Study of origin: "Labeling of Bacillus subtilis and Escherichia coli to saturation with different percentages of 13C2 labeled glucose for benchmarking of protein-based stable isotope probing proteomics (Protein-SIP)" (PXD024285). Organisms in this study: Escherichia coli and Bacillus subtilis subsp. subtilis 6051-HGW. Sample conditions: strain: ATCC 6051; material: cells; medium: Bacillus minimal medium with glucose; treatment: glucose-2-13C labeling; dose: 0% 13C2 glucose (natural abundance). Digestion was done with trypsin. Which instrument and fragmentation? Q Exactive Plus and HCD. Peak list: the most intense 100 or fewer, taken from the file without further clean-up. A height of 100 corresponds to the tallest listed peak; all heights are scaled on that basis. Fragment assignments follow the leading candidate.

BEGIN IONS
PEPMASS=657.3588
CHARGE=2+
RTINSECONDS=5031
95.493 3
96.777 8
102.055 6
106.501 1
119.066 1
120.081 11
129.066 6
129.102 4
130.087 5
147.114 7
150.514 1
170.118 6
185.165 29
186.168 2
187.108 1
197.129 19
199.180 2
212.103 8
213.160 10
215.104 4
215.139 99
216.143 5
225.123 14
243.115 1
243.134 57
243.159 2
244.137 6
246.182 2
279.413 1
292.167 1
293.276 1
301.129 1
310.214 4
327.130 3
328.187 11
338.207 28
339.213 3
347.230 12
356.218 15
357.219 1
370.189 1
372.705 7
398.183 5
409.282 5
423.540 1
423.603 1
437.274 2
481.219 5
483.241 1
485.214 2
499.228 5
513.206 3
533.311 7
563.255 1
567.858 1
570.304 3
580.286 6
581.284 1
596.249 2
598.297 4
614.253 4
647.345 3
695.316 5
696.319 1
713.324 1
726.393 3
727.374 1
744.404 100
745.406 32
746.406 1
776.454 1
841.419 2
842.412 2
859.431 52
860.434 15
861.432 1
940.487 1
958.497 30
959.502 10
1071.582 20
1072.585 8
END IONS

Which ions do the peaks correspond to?
y1 +K 147.114
y2 +V 246.182
y3 +T 347.230
y4 +W 533.311
y5 +N 647.345
y6 +P 744.404
y6²⁺ 372.705
y7 +D 859.431
y8 +V 958.497
y9 +L 1071.582
b2 +EI 243.134
b3 +L 356.218
b5 +VD 570.304
y1-H2O 129.102
y1-NH3 130.087
y6-H2O 726.393
y6-NH3 727.374
y7-H2O 841.419
y7-NH3 842.412
y8-H2O 940.487
b2-H2O 225.123
b3-H2O 338.207
b4-H2O 437.274
a1 102.055
a2 215.139
int(LV-CO) 185.165
int(VD-CO) 187.108
int(PN) 212.103
int(LV) 213.160
int(VD) 215.104
int(NW) 301.129
int(DPN) 327.130
int(LVD) 328.187
int(PNW) 398.183
int(PNWT) 499.228
int(DPNW) 513.206
int(PNWTV) 598.297
int(LV-CO) M+1 186.168
a2 M+1 216.143
b2 M+1 244.137
b3-H2O M+1 339.213
b3 M+1 357.219
y6 M+1 745.406
y6 M+2 746.406
y7 M+1 860.434
y7 M+2 861.432
y8 M+1 959.502
y9 M+1 1072.585

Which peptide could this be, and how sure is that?
EILVDPNWTVK, very strong, 99%

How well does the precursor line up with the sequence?
The calculated m/z equals 657.3586; accordingly, the error equals +0.3 ppm.